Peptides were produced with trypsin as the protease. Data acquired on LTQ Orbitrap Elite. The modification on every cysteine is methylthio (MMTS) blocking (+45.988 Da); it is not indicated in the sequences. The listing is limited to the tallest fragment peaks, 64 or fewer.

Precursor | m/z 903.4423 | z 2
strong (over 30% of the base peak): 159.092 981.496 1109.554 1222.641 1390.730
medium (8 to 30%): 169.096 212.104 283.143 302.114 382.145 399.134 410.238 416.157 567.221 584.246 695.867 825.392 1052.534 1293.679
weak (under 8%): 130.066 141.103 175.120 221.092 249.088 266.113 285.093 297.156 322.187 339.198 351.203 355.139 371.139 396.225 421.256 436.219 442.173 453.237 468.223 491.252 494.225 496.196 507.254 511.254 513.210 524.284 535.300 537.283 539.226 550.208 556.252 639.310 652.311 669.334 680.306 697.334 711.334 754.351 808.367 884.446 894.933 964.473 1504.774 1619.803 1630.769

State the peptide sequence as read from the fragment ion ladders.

Precursor m/z = 903.4423, charge = 2+, neutral mass = 1804.870 Da.

y series from the C-terminal end, starting value H2O + H+ (19.018):
y1 175.120: +156.102 = R
y2 322.187: +147.067 = F
y3 421.256: +99.069 = V
y4 535.300: +114.044 = N
y6 884.446: +349.146 = a gap that may be W + Y (this step gives no order)
y7 981.496: +97.050 = P
y8 1052.534: +71.038 = A
y9 1109.554: +57.020 = G
y10 1222.641: +113.087 = L/I
y11 1293.679: +71.038 = A
y12 1390.730: +97.051 = P
y13 1504.774: +114.044 = N
y14 1619.803: +115.029 = D
Last y ion to MH+: 186.07 = W

b-ion ladder, read starting at the N-terminus, from a single proton (1.007):
b2 302.114: +301.107 = a gap that may be D + W (this step gives no order)
b3 416.157: +114.043 = N
b4 513.210: +97.053 = P
b5 584.246: +71.036 = A
b6 697.334: +113.088 = L/I
b7 754.351: +57.017 = G
b8 825.392: +71.041 = A

What the steps support is WDNPALGAP<gap 349.146>NVFR; they leave the rest open. Leu and Ile weigh the same, so both are written L.

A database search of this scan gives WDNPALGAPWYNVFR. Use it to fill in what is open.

The gap of 349.146 is WY, calculated 349.143.
Peptide mass: 1804.869 Da (calculated).

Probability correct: 99%
Assignments: 141.10 is internal PA-CO | 159.09 is imm(W) | 169.10 is internal PA | 175.12 is y1 | 212.10 is internal NP | 283.14 is internal NPA | 302.11 is b2 | 322.19 is y2 | 396.23 is internal NPAL | 399.13 is b3-NH3 | 410.24 is internal PALGA | 416.16 is b3 | 421.26 is y3 | 491.25 is y7^2+ | 513.21 is b4 | 535.30 is y4 | 556.25 is a5 | 567.22 is b5-NH3 | 584.25 is b5 | 669.33 is a6 | 680.31 is b6-NH3 | 695.87 is y12^2+ | 697.33 is b6 | 754.35 is b7 | 808.37 is b8-NH3 | 825.39 is b8 | 884.45 is y6 | 894.93 is prec-NH3^2+ | 964.47 is y7-NH3 | 981.50 is y7 | 1052.53 is y8 | 1109.55 is y9 | 1222.64 is y10 | 1293.68 is y11 | 1390.73 is y12 | 1504.77 is y13 | 1619.80 is y14